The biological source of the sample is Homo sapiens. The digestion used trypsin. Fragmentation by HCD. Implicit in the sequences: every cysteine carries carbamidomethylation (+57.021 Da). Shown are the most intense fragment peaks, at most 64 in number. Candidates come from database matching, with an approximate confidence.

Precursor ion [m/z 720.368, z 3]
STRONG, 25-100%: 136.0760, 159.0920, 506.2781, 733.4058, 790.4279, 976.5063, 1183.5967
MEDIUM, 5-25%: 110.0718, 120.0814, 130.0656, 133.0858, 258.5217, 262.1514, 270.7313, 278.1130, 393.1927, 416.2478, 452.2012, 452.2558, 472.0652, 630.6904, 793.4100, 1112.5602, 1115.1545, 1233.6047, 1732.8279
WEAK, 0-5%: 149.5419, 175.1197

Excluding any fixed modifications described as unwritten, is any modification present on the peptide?
No, there is none to report.

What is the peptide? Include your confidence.
YNLWLHVDAAWGGGLLMSR (99%)

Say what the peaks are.
110.0718 H immonium; 136.0760 Y immonium; 159.0920 W immonium; 175.1197 y1; 262.1514 y2; 278.1130 b2; 393.1927 y3; 506.2781 y4; 733.4058 y7; 790.4279 y8; 976.5063 y9; 1112.5602 b9; 1183.5967 b10; 1233.6047 y12

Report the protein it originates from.
Glutamate decarboxylase 1 (GAD1, Q99259), residues 366 to 384.

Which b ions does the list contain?
b2, b9 and b10.